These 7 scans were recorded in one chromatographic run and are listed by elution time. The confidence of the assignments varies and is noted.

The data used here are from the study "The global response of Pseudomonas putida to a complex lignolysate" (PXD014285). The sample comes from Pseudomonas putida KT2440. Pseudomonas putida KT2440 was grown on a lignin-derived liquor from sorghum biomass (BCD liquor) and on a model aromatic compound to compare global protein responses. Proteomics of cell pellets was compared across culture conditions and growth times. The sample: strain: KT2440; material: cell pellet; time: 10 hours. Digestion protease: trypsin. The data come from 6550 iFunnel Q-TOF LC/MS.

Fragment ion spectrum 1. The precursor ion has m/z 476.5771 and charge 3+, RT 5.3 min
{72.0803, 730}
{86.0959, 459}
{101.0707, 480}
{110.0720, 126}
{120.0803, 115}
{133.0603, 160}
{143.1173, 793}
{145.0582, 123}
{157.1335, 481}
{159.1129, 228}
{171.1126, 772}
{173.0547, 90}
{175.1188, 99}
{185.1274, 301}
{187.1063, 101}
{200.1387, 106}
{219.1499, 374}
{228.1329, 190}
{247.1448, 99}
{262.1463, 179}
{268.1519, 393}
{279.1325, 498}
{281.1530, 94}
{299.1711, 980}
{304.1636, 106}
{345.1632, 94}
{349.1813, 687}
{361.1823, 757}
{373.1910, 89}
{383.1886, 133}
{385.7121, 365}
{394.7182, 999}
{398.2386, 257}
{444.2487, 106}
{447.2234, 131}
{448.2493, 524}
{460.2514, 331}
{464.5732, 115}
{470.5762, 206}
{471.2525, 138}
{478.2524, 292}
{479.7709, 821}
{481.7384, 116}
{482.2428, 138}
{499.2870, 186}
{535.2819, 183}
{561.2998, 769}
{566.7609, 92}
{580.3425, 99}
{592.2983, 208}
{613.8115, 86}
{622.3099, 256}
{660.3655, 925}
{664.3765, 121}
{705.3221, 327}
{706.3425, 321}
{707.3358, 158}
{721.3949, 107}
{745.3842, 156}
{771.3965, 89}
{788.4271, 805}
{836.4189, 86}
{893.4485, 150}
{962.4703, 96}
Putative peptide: ALIHAGTGN[Deamidated]GSVSSR
Confidence: about even, 50%
Competing matches: AIIHAGTGN[Deamidated]GSVSSR, about even, 50%
These differ only by I and L, which have the same mass.
Peak labels (best match):
{72.0803, 730} immonium V
{86.0959, 459} immonium L/I
{101.0707, 480} ?
{110.0720, 126} immonium H
{120.0803, 115} ?
{133.0603, 160} ?
{143.1173, 793} ?
{145.0582, 123} ?
{157.1335, 481} a2
{159.1129, 228} ?
{171.1126, 772} ?
{173.0547, 90} ?
{175.1188, 99} y1
{185.1274, 301} b2
{187.1063, 101} ?
{200.1387, 106} ?
{219.1499, 374} ?
{228.1329, 190} ?
{247.1448, 99} ?
{262.1463, 179} y2
{268.1519, 393} ?
{279.1325, 498} ?
{281.1530, 94} ?
{299.1711, 980} ?
{304.1636, 106} ?
{345.1632, 94} y7-H2O²⁺
{349.1813, 687} y3
{361.1823, 757} ?
{373.1910, 89} ?
{383.1886, 133} ?
{385.7121, 365} ?
{394.7182, 999} ?
{398.2386, 257} ?
{444.2487, 106} ?
{447.2234, 131} b10²⁺
{448.2493, 524} y4
{460.2514, 331} ?
{464.5732, 115} ?
{470.5762, 206} p-H2O³⁺
{471.2525, 138} ?
{478.2524, 292} ?
{479.7709, 821} ?
{481.7384, 116} b11-H2O²⁺
{482.2428, 138} b11-H2O²⁺ 13C
{499.2870, 186} ?
{535.2819, 183} y5
{561.2998, 769} ?
{566.7609, 92} ?
{580.3425, 99} ?
{592.2983, 208} y6
{613.8115, 86} ?
{622.3099, 256} y13²⁺
{660.3655, 925} ?
{664.3765, 121} b7
{705.3221, 327} ?
{706.3425, 321} ?
{707.3358, 158} y7
{721.3949, 107} b8
{745.3842, 156} ?
{771.3965, 89} ?
{788.4271, 805} ?
{836.4189, 86} b9
{893.4485, 150} b10
{962.4703, 96} b11-H2O

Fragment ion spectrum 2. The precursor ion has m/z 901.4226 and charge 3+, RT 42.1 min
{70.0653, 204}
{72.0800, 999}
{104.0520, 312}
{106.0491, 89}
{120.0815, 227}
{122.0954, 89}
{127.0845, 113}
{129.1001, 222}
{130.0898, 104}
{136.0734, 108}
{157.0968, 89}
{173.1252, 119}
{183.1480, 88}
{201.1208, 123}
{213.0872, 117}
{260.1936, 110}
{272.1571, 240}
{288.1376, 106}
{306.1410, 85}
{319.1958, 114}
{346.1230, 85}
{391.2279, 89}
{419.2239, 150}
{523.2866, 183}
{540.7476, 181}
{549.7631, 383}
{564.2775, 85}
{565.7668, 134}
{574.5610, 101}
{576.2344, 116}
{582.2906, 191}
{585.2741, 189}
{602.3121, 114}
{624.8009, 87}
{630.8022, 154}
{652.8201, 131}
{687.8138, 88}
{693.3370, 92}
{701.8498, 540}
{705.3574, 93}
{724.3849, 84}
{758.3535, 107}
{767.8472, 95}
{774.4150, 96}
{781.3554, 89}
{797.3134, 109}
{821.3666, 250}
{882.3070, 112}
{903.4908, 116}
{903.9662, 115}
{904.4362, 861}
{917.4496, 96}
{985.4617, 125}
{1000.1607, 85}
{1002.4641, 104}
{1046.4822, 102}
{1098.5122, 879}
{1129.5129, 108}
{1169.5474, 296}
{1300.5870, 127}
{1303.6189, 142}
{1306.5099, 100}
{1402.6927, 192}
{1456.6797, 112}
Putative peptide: SIAFEGSEGPATVGVMAPGEYEFGTAK
Confidence: highly likely, 85%
Matched intensity: 60%
Peak labels:
{70.0653, 204} immonium P
{72.0800, 999} immonium V
{104.0520, 312} immonium M
{106.0491, 89} ?
{120.0815, 227} immonium F
{122.0954, 89} ?
{127.0845, 113} ?
{129.1001, 222} ?
{130.0898, 104} ?
{136.0734, 108} immonium Y
{157.0968, 89} internal VG
{173.1252, 119} a2
{183.1480, 88} ?
{201.1208, 123} b2
{213.0872, 117} ?
{260.1936, 110} ?
{272.1571, 240} b3
{288.1376, 106} internal GVM
{306.1410, 85} ?
{319.1958, 114} y3
{346.1230, 85} ?
{391.2279, 89} ?
{419.2239, 150} b4
{523.2866, 183} y5
{540.7476, 181} y10-H2O²⁺
{549.7631, 383} y10²⁺
{564.2775, 85} ?
{565.7668, 134} ?
{574.5610, 101} ?
{576.2344, 116} ?
{582.2906, 191} ?
{585.2741, 189} y11²⁺
{602.3121, 114} ?
{624.8009, 87} ?
{630.8022, 154} ?
{652.8201, 131} ?
{687.8138, 88} ?
{693.3370, 92} ?
{701.8498, 540} ?
{705.3574, 93} ?
{724.3849, 84} ?
{758.3535, 107} ?
{767.8472, 95} ?
{774.4150, 96} ?
{781.3554, 89} ?
{797.3134, 109} ?
{821.3666, 250} b8
{882.3070, 112} ?
{903.4908, 116} ?
{903.9662, 115} ?
{904.4362, 861} y18-NH3²⁺
{917.4496, 96} ?
{985.4617, 125} ?
{1000.1607, 85} ?
{1002.4641, 104} ?
{1046.4822, 102} b11
{1098.5122, 879} y10
{1129.5129, 108} b12-H2O
{1169.5474, 296} y11
{1300.5870, 127} y12
{1303.6189, 142} b14
{1306.5099, 100} ?
{1402.6927, 192} b15
{1456.6797, 112} y14

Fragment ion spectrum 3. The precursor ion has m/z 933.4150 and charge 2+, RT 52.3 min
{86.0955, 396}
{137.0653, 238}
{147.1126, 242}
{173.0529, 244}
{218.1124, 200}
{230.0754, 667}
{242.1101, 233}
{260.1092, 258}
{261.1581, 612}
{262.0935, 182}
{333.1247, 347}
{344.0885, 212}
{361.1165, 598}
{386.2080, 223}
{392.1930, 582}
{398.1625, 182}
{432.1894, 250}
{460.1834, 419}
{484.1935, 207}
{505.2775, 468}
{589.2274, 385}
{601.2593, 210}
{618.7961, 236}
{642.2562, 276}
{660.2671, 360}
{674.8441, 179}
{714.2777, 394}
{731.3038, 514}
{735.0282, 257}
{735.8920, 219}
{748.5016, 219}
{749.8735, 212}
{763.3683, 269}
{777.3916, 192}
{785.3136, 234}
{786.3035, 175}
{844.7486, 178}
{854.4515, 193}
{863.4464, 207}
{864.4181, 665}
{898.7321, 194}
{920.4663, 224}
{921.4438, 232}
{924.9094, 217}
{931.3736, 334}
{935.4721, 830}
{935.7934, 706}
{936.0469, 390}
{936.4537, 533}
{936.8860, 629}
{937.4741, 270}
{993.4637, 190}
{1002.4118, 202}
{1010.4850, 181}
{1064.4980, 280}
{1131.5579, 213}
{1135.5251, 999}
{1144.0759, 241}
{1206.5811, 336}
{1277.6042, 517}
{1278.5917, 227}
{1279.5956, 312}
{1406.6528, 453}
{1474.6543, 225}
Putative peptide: N[Deamidated]NMVEAAAEATEELMNK
Confidence: about even, 60%
Competing matches: NN[Deamidated]MVEAAAEATEELMNK, about even, 40%
The doubt is over which residue is modified.
Peak labels (best match):
{86.0955, 396} immonium L/I
{137.0653, 238} ?
{147.1126, 242} y1
{173.0529, 244} ?
{218.1124, 200} ?
{230.0754, 667} b2
{242.1101, 233} ?
{260.1092, 258} ?
{261.1581, 612} y2
{262.0935, 182} ?
{333.1247, 347} a3
{344.0885, 212} b3-NH3
{361.1165, 598} b3
{386.2080, 223} ?
{392.1930, 582} y3
{398.1625, 182} ?
{432.1894, 250} a4
{460.1834, 419} b4
{484.1935, 207} ?
{505.2775, 468} y4
{589.2274, 385} b5
{601.2593, 210} ?
{618.7961, 236} ?
{642.2562, 276} b6-H2O
{660.2671, 360} b6
{674.8441, 179} ?
{714.2777, 394} b7-NH3
{731.3038, 514} b7
{735.0282, 257} ?
{735.8920, 219} ?
{748.5016, 219} ?
{749.8735, 212} ?
{763.3683, 269} y6
{777.3916, 192} ?
{785.3136, 234} b8-NH3
{786.3035, 175} ?
{844.7486, 178} ?
{854.4515, 193} ?
{863.4464, 207} ?
{864.4181, 665} y7
{898.7321, 194} ?
{920.4663, 224} ?
{921.4438, 232} ?
{924.9094, 217} p-NH3²⁺
{931.3736, 334} b9
{935.4721, 830} ?
{935.7934, 706} ?
{936.0469, 390} ?
{936.4537, 533} ?
{936.8860, 629} ?
{937.4741, 270} ?
{993.4637, 190} ?
{1002.4118, 202} b10
{1010.4850, 181} ?
{1064.4980, 280} y9
{1131.5579, 213} ?
{1135.5251, 999} y10
{1144.0759, 241} ?
{1206.5811, 336} y11
{1277.6042, 517} y12
{1278.5917, 227} ?
{1279.5956, 312} ?
{1406.6528, 453} y13
{1474.6543, 225} b14

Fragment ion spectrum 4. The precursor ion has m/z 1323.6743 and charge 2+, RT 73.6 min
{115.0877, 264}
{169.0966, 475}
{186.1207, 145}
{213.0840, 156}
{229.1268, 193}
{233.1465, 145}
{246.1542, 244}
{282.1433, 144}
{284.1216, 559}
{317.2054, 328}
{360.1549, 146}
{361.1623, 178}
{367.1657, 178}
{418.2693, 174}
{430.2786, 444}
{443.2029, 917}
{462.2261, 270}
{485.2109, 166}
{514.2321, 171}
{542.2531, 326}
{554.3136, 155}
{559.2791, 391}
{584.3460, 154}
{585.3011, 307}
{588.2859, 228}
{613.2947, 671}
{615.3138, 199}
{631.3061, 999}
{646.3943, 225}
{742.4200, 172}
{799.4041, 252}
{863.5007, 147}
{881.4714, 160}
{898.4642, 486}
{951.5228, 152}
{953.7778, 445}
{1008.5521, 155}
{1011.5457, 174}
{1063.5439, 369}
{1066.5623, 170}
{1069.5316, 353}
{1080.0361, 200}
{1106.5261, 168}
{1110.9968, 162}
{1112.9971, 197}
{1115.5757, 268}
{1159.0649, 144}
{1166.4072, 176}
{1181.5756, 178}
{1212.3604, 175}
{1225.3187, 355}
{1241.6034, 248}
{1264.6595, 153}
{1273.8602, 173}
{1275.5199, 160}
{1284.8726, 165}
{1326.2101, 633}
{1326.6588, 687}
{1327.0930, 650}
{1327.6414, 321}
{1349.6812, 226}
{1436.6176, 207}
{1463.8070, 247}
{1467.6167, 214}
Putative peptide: APDFTVPAVLGN[Deamidated]GEIVDSFNLASAIK
Confidence: about even, 55%
Competing matches: APDFTVPAVLGNGEIVDSFN[Deamidated]LASAIK, less likely, 20%
The doubt is over which residue is modified.
Peak labels (best match):
{115.0877, 264} ?
{169.0966, 475} b2
{186.1207, 145} ?
{213.0840, 156} ?
{229.1268, 193} ?
{233.1465, 145} ?
{246.1542, 244} ?
{282.1433, 144} ?
{284.1216, 559} b3
{317.2054, 328} ?
{360.1549, 146} internal PDF
{361.1623, 178} ?
{367.1657, 178} ?
{418.2693, 174} y4
{430.2786, 444} ?
{443.2029, 917} ?
{462.2261, 270} ?
{485.2109, 166} ?
{514.2321, 171} b5-H2O
{542.2531, 326} ?
{554.3136, 155} ?
{559.2791, 391} ?
{584.3460, 154} ?
{585.3011, 307} ?
{588.2859, 228} ?
{613.2947, 671} b6-H2O
{615.3138, 199} ?
{631.3061, 999} b6
{646.3943, 225} ?
{742.4200, 172} ?
{799.4041, 252} b8
{863.5007, 147} y8
{881.4714, 160} ?
{898.4642, 486} b9
{951.5228, 152} ?
{953.7778, 445} ?
{1008.5521, 155} y20²⁺
{1011.5457, 174} b10
{1063.5439, 369} ?
{1066.5623, 170} ?
{1069.5316, 353} ?
{1080.0361, 200} ?
{1106.5261, 168} ?
{1110.9968, 162} ?
{1112.9971, 197} ?
{1115.5757, 268} ?
{1159.0649, 144} ?
{1166.4072, 176} ?
{1181.5756, 178} ?
{1212.3604, 175} ?
{1225.3187, 355} ?
{1241.6034, 248} ?
{1264.6595, 153} ?
{1273.8602, 173} ?
{1275.5199, 160} ?
{1284.8726, 165} ?
{1326.2101, 633} ?
{1326.6588, 687} ?
{1327.0930, 650} ?
{1327.6414, 321} ?
{1349.6812, 226} ?
{1436.6176, 207} ?
{1463.8070, 247} ?
{1467.6167, 214} ?

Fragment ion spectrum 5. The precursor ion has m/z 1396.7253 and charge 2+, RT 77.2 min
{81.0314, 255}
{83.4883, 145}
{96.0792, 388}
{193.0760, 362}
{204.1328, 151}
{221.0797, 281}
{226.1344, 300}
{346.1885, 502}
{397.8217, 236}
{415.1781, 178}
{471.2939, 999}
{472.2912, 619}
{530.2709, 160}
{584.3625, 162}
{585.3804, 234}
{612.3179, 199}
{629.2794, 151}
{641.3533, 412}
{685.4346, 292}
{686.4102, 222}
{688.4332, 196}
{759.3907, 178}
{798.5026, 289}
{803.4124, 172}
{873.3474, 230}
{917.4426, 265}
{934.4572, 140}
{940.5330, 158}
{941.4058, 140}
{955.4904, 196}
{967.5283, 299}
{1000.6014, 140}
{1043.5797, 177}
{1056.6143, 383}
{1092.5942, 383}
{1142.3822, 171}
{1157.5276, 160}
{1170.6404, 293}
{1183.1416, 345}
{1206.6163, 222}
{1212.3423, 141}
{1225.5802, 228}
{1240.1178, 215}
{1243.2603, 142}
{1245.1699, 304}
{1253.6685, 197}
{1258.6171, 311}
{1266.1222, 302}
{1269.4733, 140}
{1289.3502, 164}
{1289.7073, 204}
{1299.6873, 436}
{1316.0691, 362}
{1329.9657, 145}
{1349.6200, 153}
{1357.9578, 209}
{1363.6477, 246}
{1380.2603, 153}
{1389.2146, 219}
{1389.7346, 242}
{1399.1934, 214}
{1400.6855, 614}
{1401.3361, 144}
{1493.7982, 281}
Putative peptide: NALEQLGQIVADQLEN[Deamidated]GAEITLPGIGK
Confidence: less likely, 30%
Peak labels:
{81.0314, 255} ?
{83.4883, 145} ?
{96.0792, 388} ?
{193.0760, 362} ?
{204.1328, 151} y2
{221.0797, 281} ?
{226.1344, 300} ?
{346.1885, 502} ?
{397.8217, 236} ?
{415.1781, 178} ?
{471.2939, 999} y5
{472.2912, 619} ?
{530.2709, 160} ?
{584.3625, 162} ?
{585.3804, 234} ?
{612.3179, 199} ?
{629.2794, 151} ?
{641.3533, 412} ?
{685.4346, 292} y7
{686.4102, 222} ?
{688.4332, 196} ?
{759.3907, 178} ?
{798.5026, 289} y8
{803.4124, 172} ?
{873.3474, 230} ?
{917.4426, 265} ?
{934.4572, 140} ?
{940.5330, 158} ?
{941.4058, 140} ?
{955.4904, 196} ?
{967.5283, 299} b9
{1000.6014, 140} ?
{1043.5797, 177} ?
{1056.6143, 383} ?
{1092.5942, 383} ?
{1142.3822, 171} ?
{1157.5276, 160} ?
{1170.6404, 293} y12
{1183.1416, 345} y23²⁺
{1206.6163, 222} ?
{1212.3423, 141} ?
{1225.5802, 228} ?
{1240.1178, 215} ?
{1243.2603, 142} ?
{1245.1699, 304} ?
{1253.6685, 197} ?
{1258.6171, 311} ?
{1266.1222, 302} ?
{1269.4733, 140} ?
{1289.3502, 164} ?
{1289.7073, 204} ?
{1299.6873, 436} y13
{1316.0691, 362} ?
{1329.9657, 145} ?
{1349.6200, 153} ?
{1357.9578, 209} ?
{1363.6477, 246} ?
{1380.2603, 153} ?
{1389.2146, 219} ?
{1389.7346, 242} ?
{1399.1934, 214} ?
{1400.6855, 614} ?
{1401.3361, 144} ?
{1493.7982, 281} b14

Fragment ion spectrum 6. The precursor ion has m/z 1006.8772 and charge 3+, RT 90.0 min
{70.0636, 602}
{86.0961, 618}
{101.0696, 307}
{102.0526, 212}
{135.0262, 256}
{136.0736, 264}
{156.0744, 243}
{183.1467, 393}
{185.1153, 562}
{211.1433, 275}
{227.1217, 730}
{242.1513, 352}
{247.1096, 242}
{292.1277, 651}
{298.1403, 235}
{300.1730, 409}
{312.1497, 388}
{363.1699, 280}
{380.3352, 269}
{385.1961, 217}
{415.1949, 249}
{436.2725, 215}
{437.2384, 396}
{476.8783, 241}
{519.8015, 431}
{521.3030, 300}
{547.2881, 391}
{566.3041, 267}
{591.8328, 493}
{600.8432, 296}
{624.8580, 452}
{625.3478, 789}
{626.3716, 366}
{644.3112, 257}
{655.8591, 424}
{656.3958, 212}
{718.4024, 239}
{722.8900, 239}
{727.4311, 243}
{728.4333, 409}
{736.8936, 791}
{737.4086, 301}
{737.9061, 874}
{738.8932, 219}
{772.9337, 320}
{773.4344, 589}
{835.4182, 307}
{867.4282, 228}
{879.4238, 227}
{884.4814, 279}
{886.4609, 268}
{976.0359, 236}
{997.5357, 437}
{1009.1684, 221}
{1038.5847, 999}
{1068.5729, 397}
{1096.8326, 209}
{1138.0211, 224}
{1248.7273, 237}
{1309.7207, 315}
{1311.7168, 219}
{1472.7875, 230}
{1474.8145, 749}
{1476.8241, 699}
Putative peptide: WIDEVLQIALQYAPEPLPDVAPEIVAK isolated at M+1
Confidence: highly likely, 90%
Matched intensity: 41%
Peak labels:
{70.0636, 602} immonium P
{86.0961, 618} immonium L/I
{101.0696, 307} immonium Q
{102.0526, 212} ?
{135.0262, 256} ?
{136.0736, 264} immonium Y
{156.0744, 243} ?
{183.1467, 393} ?
{185.1153, 562} ?
{211.1433, 275} ?
{227.1217, 730} ?
{242.1513, 352} ?
{247.1096, 242} ?
{292.1277, 651} ?
{298.1403, 235} internal APE
{300.1730, 409} b2
{312.1497, 388} ?
{363.1699, 280} ?
{380.3352, 269} ?
{385.1961, 217} ?
{415.1949, 249} b3
{436.2725, 215} ?
{437.2384, 396} internal PEPL
{476.8783, 241} ?
{519.8015, 431} y10²⁺
{521.3030, 300} ?
{547.2881, 391} ?
{566.3041, 267} ?
{591.8328, 493} ?
{600.8432, 296} ?
{624.8580, 452} y12²⁺
{625.3478, 789} ?
{626.3716, 366} ?
{644.3112, 257} ?
{655.8591, 424} ?
{656.3958, 212} y6
{718.4024, 239} ?
{722.8900, 239} ?
{727.4311, 243} y7
{728.4333, 409} y7 13C
{736.8936, 791} ?
{737.4086, 301} ?
{737.9061, 874} y14²⁺
{738.8932, 219} ?
{772.9337, 320} ?
{773.4344, 589} y15²⁺
{835.4182, 307} ?
{867.4282, 228} b7-NH3
{879.4238, 227} ?
{884.4814, 279} ?
{886.4609, 268} ?
{976.0359, 236} ?
{997.5357, 437} b8
{1009.1684, 221} ?
{1038.5847, 999} y10
{1068.5729, 397} b9
{1096.8326, 209} ?
{1138.0211, 224} ?
{1248.7273, 237} y12
{1309.7207, 315} b11
{1311.7168, 219} ?
{1472.7875, 230} b12
{1474.8145, 749} y14
{1476.8241, 699} ?

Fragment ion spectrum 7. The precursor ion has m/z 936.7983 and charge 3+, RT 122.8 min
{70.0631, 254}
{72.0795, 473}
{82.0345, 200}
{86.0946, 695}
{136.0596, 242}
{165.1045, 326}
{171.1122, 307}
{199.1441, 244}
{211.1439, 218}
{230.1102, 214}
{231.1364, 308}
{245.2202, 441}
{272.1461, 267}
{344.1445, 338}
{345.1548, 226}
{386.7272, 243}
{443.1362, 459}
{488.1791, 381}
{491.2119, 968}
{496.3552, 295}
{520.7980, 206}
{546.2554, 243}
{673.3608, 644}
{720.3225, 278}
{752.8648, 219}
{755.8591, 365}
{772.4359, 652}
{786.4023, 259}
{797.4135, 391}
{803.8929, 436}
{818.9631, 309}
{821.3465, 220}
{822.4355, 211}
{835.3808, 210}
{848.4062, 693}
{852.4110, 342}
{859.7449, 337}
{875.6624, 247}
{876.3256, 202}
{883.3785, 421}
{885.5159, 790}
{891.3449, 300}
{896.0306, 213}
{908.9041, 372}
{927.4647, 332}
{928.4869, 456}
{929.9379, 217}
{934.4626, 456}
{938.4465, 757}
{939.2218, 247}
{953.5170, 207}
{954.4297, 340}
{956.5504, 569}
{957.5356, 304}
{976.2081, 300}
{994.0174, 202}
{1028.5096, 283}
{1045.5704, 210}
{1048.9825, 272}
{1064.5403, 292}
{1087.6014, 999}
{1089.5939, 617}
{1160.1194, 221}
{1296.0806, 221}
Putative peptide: DDLFQTPVDELFTTVMAIVQIQER
Confidence: highly likely, 85%
Matched intensity: 29%
Peak labels:
{70.0631, 254} immonium P
{72.0795, 473} immonium V
{82.0345, 200} ?
{86.0946, 695} immonium L/I
{136.0596, 242} ?
{165.1045, 326} ?
{171.1122, 307} ?
{199.1441, 244} ?
{211.1439, 218} ?
{230.1102, 214} ?
{231.1364, 308} ?
{245.2202, 441} ?
{272.1461, 267} ?
{344.1445, 338} b3
{345.1548, 226} ?
{386.7272, 243} ?
{443.1362, 459} ?
{488.1791, 381} ?
{491.2119, 968} b4
{496.3552, 295} ?
{520.7980, 206} ?
{546.2554, 243} ?
{673.3608, 644} y5
{720.3225, 278} b6
{752.8648, 219} ?
{755.8591, 365} ?
{772.4359, 652} y6
{786.4023, 259} ?
{797.4135, 391} ?
{803.8929, 436} ?
{818.9631, 309} ?
{821.3465, 220} ?
{822.4355, 211} ?
{835.3808, 210} ?
{848.4062, 693} ?
{852.4110, 342} ?
{859.7449, 337} ?
{875.6624, 247} ?
{876.3256, 202} ?
{883.3785, 421} ?
{885.5159, 790} y7
{891.3449, 300} ?
{896.0306, 213} ?
{908.9041, 372} ?
{927.4647, 332} ?
{928.4869, 456} ?
{929.9379, 217} ?
{934.4626, 456} ?
{938.4465, 757} ?
{939.2218, 247} ?
{953.5170, 207} ?
{954.4297, 340} ?
{956.5504, 569} y8
{957.5356, 304} ?
{976.2081, 300} ?
{994.0174, 202} ?
{1028.5096, 283} ?
{1045.5704, 210} ?
{1048.9825, 272} ?
{1064.5403, 292} ?
{1087.6014, 999} y9
{1089.5939, 617} ?
{1160.1194, 221} ?
{1296.0806, 221} ?